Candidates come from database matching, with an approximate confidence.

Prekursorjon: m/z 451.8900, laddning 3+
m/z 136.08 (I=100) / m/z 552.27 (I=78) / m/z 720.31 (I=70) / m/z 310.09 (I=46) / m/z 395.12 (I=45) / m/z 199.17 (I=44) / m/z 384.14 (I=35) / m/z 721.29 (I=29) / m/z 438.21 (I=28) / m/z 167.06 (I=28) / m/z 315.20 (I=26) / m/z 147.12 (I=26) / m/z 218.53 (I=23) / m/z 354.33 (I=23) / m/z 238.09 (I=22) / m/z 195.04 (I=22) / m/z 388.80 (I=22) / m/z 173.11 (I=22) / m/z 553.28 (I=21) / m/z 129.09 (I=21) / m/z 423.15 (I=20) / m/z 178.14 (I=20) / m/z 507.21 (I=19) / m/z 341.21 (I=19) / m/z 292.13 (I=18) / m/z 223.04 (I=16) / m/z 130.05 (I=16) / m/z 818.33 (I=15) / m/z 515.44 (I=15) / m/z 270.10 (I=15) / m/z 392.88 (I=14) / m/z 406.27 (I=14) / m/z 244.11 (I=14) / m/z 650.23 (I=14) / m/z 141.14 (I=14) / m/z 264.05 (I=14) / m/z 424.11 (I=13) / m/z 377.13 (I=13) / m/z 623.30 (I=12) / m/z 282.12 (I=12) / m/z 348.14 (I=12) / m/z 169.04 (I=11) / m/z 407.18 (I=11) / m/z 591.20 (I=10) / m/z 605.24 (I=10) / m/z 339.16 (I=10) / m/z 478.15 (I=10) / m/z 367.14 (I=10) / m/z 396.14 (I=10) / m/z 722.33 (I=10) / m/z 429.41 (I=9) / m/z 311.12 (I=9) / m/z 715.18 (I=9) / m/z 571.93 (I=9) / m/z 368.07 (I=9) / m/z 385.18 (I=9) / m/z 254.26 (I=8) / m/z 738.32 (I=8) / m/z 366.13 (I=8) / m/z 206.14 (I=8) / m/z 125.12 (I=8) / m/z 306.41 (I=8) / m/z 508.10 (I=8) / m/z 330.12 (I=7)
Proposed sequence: LLDGHPAPAS[Phospho]PAK (prob. 99%)
PTMs: phosphorylation on S10
Formula: C57H93N16O20P
Precursor mass error: -0.6 ppm
Explained intensity: 28%
Protein: Transmembrane protein 176B (Tmem176b, Q9R1Q6)
Residues: 244-256
Protein's organism: Mus musculus
Measured neutral mass: 1352.648 Da
Peaks accounted for: 147.12 y1 | 315.20 y3 | 553.28 y5 | 650.23 y6 | 818.33 y8 | 478.15 y9^2+ | 507.21 y10^2+ | 129.09 y1-H2O | 384.14 y4-H3PO4 | 552.27 y6-H3PO4 | 429.41 y9-H3PO4^2+ | 515.44 y11-H3PO4^2+ | 571.93 y12-H3PO4^2+ | 199.17 a2 | 385.18 y4-H3PO4 isotope

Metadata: The sample was obtained from Mus musculus. Experimental condition: material: endothelial cells; extract: phosphopeptide enrichment, TiO2. Measured on Orbitrap Fusion Lumos. Expect fragment mass errors of up to 0.5 m/z.